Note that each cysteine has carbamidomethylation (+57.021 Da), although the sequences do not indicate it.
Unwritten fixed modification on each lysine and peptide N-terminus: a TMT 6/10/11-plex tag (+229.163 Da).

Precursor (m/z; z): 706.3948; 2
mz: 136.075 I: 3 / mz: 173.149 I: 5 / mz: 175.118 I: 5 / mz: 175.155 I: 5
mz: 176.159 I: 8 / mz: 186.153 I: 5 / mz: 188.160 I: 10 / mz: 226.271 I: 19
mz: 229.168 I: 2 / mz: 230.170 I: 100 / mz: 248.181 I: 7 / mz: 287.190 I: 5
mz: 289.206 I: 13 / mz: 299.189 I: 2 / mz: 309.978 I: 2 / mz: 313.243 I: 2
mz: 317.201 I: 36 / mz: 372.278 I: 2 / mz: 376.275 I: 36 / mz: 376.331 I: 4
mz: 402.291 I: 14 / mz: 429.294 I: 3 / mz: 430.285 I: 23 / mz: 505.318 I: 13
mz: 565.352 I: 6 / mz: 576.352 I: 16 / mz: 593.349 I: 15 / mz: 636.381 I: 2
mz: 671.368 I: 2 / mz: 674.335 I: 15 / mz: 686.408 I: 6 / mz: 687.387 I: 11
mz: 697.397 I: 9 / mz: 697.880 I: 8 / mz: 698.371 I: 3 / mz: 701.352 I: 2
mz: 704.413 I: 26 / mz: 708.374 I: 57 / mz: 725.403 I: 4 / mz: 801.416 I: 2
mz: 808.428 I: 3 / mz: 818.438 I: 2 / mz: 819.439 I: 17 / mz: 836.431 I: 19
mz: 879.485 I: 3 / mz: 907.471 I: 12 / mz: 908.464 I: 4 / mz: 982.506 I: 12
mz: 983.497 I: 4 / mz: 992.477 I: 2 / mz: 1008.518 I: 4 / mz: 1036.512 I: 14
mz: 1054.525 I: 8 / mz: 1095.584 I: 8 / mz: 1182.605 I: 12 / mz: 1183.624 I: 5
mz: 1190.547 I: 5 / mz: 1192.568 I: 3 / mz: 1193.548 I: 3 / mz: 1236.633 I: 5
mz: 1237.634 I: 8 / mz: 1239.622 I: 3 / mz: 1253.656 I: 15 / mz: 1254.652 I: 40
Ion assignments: 376.275 [y1+] | 505.318 [y2+] | 576.352 [y3+] | 704.413 [y4+] | 819.439 [y5+] | 982.506 [y6+] | 1095.584 [y7+] | 317.201 [b1+] | 430.285 [b2+] | 593.349 [b3+] | 708.374 [b4+] | 836.431 [b5+] | 907.471 [b6+] | 1036.512 [b7+] | 686.408 [y4-H2O+] | 687.387 [y4-NH3+] | 289.206 [a1+] | 402.291 [a2+] | 565.352 [a3+] | 1008.518 [a7+] | 697.880 [parent-NH3++] | 136.075 [imm(Y)] | 230.170 [whole tag]
Sequences that fit:
  SLYDQAEK [0.99]
Mods: only the fixed ones; Elemental formula: C57[13C]8H104N12[15N]2O20; Theoretical neutral mass: 1410.7760 Da; Mass error: -0.7 ppm; Intensity explained: 65%; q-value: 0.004; Source protein: 26S proteasome non-ATPase regulatory subunit 3 (PSMD3, O43242); Peptide ends: one end was not made by the enzyme; Stretches of unproven order: none

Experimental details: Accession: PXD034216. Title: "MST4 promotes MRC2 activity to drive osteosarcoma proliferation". The sample comes from Homo sapiens. Conditions of this sample: strain: SaOS-2; material: osteosarcoma cells; tmt mix: MST4 overexpression and empty vector control, three replicates each. Peptides were produced with trypsin as the protease. Fragmentation by HCD; spectra measured on Orbitrap Fusion.